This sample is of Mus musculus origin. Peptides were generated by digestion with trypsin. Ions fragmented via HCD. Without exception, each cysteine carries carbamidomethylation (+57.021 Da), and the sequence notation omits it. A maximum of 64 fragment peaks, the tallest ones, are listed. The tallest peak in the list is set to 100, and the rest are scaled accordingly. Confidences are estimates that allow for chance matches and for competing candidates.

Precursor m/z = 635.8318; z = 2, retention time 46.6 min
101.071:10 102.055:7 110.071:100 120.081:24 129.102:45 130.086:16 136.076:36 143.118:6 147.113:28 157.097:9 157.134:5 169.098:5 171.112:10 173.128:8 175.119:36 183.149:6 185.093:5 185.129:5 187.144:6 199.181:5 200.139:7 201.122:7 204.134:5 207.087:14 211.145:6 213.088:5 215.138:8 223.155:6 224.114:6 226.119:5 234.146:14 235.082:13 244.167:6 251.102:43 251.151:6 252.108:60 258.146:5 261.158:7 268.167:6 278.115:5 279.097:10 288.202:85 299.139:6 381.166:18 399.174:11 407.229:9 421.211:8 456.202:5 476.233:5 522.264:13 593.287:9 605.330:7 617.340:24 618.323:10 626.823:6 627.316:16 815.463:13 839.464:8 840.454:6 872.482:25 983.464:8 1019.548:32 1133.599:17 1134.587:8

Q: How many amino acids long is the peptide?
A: The peptide has 11 residues.

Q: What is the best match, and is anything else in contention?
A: HNFGPITTDIR
ID confidence: 0.99

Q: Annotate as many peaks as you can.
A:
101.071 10 ?
102.055 7 ?
110.071 100 Imm-H
120.081 24 Imm-F
129.102 45 ?
130.086 16 ?
136.076 36 ?
143.118 6 ?
147.113 28 ?
157.097 9 ?
157.134 5 ?
169.098 5 ?
171.112 10 ?
173.128 8 ?
175.119 36 y1
183.149 6 int PI-CO
185.093 5 ?
185.129 5 ?
187.144 6 int IT-CO
199.181 5 ?
200.139 7 ?
201.122 7 ?
204.134 5 ?
207.087 14 ?
211.145 6 int PI
213.088 5 ?
215.138 8 int IT
223.155 6 ?
224.114 6 a2
226.119 5 ?
234.146 14 ?
235.082 13 b2-NH3
244.167 6 ?
251.102 43 ?
251.151 6 ?
252.108 60 b2
258.146 5 ?
261.158 7 ?
268.167 6 int GPI
278.115 5 ?
279.097 10 ?
288.202 85 y2
299.139 6 ?
381.166 18 b3-H2O
399.174 11 b3
407.229 9 ?
421.211 8 ?
456.202 5 b4
476.233 5 ?
522.264 13 ?
593.287 9 ?
605.330 7 y5
617.340 24 ?
618.323 10 ?
626.823 6 parent-H2O(2+)
627.316 16 parent-NH3(2+)
815.463 13 y7
839.464 8 ?
840.454 6 ?
872.482 25 y8
983.464 8 b9
1019.548 32 y9
1133.599 17 y10
1134.587 8 ?

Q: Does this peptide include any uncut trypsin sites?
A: Missed cleavages: none.

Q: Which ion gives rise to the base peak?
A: Assignment for m/z 110.071: Imm-H, i.e. the immonium ion of histidine.

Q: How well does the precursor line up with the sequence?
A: Theoretical m/z 635.8306; mass error +1.9 ppm.